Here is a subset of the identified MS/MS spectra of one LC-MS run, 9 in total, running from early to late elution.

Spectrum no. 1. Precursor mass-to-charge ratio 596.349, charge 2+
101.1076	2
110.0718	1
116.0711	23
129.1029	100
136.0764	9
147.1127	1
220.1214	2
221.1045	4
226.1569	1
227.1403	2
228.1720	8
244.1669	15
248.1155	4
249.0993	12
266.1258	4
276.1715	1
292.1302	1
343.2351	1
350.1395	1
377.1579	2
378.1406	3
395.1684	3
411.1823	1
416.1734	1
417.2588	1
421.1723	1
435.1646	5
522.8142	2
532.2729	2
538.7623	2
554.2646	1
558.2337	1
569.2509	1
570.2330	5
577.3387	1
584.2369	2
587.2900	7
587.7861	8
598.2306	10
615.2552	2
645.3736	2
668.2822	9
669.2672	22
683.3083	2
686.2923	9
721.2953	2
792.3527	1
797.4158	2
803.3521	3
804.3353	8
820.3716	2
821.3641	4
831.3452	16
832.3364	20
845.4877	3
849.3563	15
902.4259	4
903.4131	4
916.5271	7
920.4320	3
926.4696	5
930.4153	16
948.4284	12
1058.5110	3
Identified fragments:
- 417.2588: y3 +KNR
- 645.3736: y5 +LD
- 845.4877: y7 +SL
- 916.5271: y8 +A
- 522.8142: y9++ +K
- 276.1715: b2 +FK
- 101.1076: Imm-K
Candidates: {"FKASLLDKNR": "90%"}
Molecular formula: C53H90N16O15
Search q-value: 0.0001
Precursor neutral mass: 1190.683 Da
Probable co-eluting peptide: QHEGYAYVKP (2+), giving y1 116.0711, y2 244.1669, b2 266.1258, y3 343.2351, b3 395.1684, y5 577.3387, b5 615.2552, b6 686.2923, b7 849.3563, y8 926.4696, b8 948.4284

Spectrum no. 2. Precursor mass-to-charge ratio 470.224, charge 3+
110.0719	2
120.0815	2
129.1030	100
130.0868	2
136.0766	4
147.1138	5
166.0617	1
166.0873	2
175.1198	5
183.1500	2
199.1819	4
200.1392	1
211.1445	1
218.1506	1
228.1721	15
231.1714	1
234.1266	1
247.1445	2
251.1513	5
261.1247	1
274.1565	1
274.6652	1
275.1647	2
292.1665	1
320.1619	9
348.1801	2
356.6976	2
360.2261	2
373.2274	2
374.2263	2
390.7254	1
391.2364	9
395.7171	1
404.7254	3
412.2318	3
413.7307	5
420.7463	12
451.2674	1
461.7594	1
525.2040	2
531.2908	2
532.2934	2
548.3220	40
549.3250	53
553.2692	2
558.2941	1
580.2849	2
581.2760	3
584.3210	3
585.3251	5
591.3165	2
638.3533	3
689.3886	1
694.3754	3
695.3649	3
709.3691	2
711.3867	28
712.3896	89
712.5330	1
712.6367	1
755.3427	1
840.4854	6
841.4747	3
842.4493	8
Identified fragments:
- 147.1138: y1 +K
- 638.3533: y5
- 525.2040: b4
- 129.1030: y1-H2O
- 130.0868: y1-NH3
- 120.0815: Imm-F
- 136.0766: Imm-Y
Candidates: {"VM(+15.99)DYM(+15.99)VSEFKK": "90%"}
Molecular formula: C62H97N13O20S2
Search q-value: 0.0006
Precursor neutral mass: 1407.650 Da
Probable co-eluting peptide: VKYPYIR (2+), giving y1 175.1198, b2 228.1721, b3 391.2364, y3 451.2674, y4 548.3220, y5 711.3867

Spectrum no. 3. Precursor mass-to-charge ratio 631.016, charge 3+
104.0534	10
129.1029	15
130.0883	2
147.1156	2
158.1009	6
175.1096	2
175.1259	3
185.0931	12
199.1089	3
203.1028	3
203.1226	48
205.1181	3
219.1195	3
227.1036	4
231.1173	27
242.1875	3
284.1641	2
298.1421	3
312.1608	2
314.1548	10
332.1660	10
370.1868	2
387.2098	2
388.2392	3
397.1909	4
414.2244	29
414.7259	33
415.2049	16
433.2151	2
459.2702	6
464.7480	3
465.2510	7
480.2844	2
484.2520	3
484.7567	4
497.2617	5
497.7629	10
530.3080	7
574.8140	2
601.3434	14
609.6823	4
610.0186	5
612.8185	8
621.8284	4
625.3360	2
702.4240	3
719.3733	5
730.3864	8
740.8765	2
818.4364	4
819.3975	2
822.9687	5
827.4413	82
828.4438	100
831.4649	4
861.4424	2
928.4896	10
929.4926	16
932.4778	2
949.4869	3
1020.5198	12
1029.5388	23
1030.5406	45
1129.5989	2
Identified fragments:
- 147.1156: y1 +K
- 702.4240: y7
- 831.4649: y8 +E
- 480.2844: y9++ +K
- 822.9687: y15++
- 819.3975: b7
- 932.4778: b8 +L
- 129.1029: y1-H2O
- 130.0883: y1-NH3
- 284.1641: b3-CH4SO
- 621.8284: b11-H2O++
- 219.1195: a2
- 609.6823: precursor-CH4SO+++
- 625.3360: precursor-NH3+++
- 104.0534: Imm-M
- 610.0186: precursor-CH4SO+++ 13C
Candidates: {"M(+15.99)VTKEDVLKEAAEKGVK": "90%"}
Molecular formula: C81H143N21O28S
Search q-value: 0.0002
Precursor neutral mass: 1890.026 Da
Probable co-eluting peptide: MVTTPEAAAAAAR (2+), giving b2 231.1173, b3 332.1660, b4 433.2151, y5 459.2702, y6 530.3080, y7 601.3434, y8 730.3864, y9 827.4413, y10 928.4896, y11 1029.5388

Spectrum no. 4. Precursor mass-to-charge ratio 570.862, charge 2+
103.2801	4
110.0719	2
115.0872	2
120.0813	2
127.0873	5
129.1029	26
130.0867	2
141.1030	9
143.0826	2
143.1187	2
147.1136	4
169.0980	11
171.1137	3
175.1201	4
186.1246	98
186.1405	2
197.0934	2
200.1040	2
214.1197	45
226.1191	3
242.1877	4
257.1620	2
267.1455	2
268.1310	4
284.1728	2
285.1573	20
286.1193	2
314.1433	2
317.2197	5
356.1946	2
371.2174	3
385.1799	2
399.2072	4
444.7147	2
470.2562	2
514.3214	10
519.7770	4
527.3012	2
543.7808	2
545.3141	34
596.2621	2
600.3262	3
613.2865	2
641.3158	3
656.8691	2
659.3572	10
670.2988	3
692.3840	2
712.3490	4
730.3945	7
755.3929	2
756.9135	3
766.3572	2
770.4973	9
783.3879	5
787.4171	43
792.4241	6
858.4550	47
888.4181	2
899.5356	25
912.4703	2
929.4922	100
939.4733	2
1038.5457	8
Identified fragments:
- 175.1201: y1 +R
- 770.4973: y8
- 899.5356: y9 +E
- 514.3214: y10++ +K
- 242.1877: b2 +IK
- 257.1620: y2-NH3
Candidates: {"IKEGGLVAVVR": "90%"}
Molecular formula: C51H93N15O14
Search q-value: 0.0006
Precursor neutral mass: 1139.709 Da

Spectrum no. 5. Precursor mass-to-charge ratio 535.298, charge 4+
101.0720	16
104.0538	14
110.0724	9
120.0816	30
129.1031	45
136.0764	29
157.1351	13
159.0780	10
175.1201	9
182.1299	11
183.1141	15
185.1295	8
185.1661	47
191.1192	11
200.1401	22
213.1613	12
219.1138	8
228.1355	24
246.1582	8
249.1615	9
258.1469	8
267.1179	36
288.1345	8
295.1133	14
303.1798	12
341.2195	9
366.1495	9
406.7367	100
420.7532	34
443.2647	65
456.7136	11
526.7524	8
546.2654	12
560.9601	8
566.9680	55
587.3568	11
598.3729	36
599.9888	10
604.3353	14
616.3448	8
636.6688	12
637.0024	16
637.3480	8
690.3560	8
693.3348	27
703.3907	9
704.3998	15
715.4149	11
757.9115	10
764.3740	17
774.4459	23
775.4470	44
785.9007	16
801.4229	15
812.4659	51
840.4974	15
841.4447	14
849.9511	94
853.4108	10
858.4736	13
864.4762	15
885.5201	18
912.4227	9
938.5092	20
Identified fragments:
- 757.9115: y13++
- 801.4229: y14++ +S
- 849.9511: y15++ +P
- 566.9680: y15+++
- 599.9888: y16+++ +V
- 213.1613: b2 +IV
- 341.2195: b3 +Q
- 129.1031: y1-H2O
- 200.1401: y3-NH3++
- 841.4447: y15-NH3++
- 185.1661: a2
- 101.0720: Imm-Q
Candidates: {"IVQVPSNERGGVDLEELRK": "90%"}
Molecular formula: C91H156N28O31
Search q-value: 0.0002
Precursor neutral mass: 2137.163 Da
Probable co-eluting peptide: SGIPQADIIR (2+), giving y1 175.1201, b3 258.1469, y5 587.3568, y6 715.4149, y7 812.4659

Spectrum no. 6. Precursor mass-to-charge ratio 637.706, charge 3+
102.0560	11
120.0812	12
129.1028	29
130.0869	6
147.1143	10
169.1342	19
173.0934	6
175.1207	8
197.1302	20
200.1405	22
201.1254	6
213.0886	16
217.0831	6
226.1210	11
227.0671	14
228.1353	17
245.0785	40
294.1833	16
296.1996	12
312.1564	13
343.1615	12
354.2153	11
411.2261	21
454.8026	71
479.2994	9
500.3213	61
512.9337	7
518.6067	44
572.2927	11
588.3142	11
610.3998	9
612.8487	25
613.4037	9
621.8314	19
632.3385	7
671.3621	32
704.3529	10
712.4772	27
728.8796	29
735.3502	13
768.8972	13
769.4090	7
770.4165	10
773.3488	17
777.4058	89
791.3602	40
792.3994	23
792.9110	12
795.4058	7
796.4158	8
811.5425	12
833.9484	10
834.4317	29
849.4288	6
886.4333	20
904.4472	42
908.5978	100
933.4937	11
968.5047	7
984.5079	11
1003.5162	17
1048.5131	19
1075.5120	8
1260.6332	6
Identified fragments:
- 147.1143: y1 +K
- 500.3213: y4 +PQK
- 613.4037: y5 +I
- 712.4772: y6 +V
- 811.5425: y7 +V
- 908.5978: y8 +P
- 454.8026: y8++
- 791.3602: b7
- 904.4472: b8 +I
- 1003.5162: b9 +V
- 129.1028: y1-H2O
- 130.0869: y1-NH3
- 773.3488: b7-H2O
- 886.4333: b8-H2O
- 102.0560: a1
- 296.1996: int VPV
- 354.2153: int PQK
- 120.0812: Imm-F
Candidates: {"EGKFAEEIVPVVIPQKK": "99%"}
Molecular formula: C89H147N21O25
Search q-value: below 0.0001
Precursor neutral mass: 1910.096 Da

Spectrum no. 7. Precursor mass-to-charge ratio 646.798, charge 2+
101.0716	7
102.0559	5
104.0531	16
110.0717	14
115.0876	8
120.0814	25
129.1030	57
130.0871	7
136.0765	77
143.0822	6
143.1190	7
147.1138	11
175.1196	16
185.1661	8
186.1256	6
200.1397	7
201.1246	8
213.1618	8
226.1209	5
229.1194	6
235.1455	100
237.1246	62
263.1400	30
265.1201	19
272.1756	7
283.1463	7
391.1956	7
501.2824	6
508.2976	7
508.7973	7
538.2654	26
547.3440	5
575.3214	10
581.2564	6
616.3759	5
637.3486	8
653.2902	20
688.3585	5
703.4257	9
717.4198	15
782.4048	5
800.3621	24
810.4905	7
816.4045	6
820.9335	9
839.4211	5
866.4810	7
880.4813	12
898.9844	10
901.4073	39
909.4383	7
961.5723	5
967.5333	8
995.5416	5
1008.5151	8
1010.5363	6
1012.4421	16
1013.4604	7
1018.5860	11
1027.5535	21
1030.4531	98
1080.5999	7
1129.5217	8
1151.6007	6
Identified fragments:
- 175.1196: y1 +R
- 391.1956: y3 +SE
- 538.2654: y4 +F
- 653.2902: y5 +D
- 800.3621: y6 +F
- 901.4073: y7 +T
- 1030.4531: y8 +E
- 1129.5217: y9 +V
- 263.1400: b2 +YV
- 1012.4421: y8-H2O
- 235.1455: a2
- 201.1246: int VE-CO
- 229.1194: int VE
- 102.0559: Imm-E
- 120.0814: Imm-F
- 136.0765: Imm-Y
Candidates: {"YVETFDFSER": "99%"}
Molecular formula: C59H81N13O20
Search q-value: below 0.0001
Precursor neutral mass: 1291.581 Da

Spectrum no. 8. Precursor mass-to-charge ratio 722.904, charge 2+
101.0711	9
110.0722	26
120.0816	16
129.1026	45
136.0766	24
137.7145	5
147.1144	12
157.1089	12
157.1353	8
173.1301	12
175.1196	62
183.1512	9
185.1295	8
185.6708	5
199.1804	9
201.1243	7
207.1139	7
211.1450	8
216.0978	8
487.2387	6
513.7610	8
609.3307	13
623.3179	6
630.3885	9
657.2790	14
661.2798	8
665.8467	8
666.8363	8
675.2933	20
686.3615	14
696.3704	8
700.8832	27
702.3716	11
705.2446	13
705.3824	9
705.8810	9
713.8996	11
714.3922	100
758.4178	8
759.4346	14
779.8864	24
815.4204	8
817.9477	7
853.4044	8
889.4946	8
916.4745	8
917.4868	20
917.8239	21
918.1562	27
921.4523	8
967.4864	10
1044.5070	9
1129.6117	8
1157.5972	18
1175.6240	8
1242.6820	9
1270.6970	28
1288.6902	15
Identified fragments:
- 175.1196: y1 +R
- 630.3885: y6
- 759.4346: y7 +E
- 1175.6240: y10 +TWE
- 1288.6902: y11 +L
- 686.3615: b5
- 815.4204: b6 +E
- 487.2387: b8++ +GT
- 1044.5070: b9 +A
- 1157.5972: b10 +L
- 1270.6970: b11 +L
- 157.1089: y1-H2O
- 513.7610: b9-H2O++
- 1242.6820: a11
- 713.8996: precursor-H2O++
- 714.3922: precursor-NH3++
Candidates: {"RLTWEEGTALLR": "99%"}
Molecular formula: C64H105N19O19
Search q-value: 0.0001
Precursor neutral mass: 1443.793 Da

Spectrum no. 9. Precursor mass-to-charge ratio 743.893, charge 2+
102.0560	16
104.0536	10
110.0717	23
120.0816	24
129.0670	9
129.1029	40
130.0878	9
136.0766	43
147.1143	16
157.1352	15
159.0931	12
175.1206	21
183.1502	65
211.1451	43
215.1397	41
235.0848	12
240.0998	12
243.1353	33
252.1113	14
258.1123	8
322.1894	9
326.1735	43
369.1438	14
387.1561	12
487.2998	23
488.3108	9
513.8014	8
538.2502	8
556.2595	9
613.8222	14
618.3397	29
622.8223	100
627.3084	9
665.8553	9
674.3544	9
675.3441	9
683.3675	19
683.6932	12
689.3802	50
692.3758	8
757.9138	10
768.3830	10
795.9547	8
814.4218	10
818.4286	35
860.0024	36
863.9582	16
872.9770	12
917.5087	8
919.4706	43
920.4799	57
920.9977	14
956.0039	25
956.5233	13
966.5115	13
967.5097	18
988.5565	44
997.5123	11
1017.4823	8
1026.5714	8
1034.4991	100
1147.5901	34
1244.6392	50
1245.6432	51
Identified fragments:
- 175.1206: y1 +R
- 487.2998: y4 +AQI
- 618.3397: y5 +M
- 689.3802: y6 +A
- 818.4286: y7 +E
- 919.4706: y8 +T
- 1034.4991: y9 +D
- 1147.5901: y10 +L
- 1244.6392: y11 +P
- 622.8223: y11++
- 243.1353: b2 +IE
- 1017.4823: y9-NH3
- 613.8222: y11-H2O++
- 215.1397: a2
- 326.1735: int PLD
- 102.0560: Imm-E
- 104.0536: Imm-M
- 1245.6432: y11 13C
Candidates: {"IEPLDTEAMAQIR": "90%"}
Molecular formula: C63H107N17O22S
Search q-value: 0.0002
Precursor neutral mass: 1485.771 Da

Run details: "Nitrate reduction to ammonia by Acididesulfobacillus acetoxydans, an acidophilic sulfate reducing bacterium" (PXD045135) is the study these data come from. The sample under study is from Acididesulfobacillus acetoxydans. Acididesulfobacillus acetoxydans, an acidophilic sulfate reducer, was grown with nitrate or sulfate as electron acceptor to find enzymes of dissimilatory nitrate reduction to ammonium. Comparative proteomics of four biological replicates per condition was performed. Experimental condition: strain: DSM 29876; material: cells; medium: anoxic basal medium with glycerol and yeast extract; time: mid-exponential phase; treatment: nitrate as electron acceptor (20 mM nitrate). Digest: trypsin. Which instrument and fragmentation? Orbitrap Exploris 480 and HCD.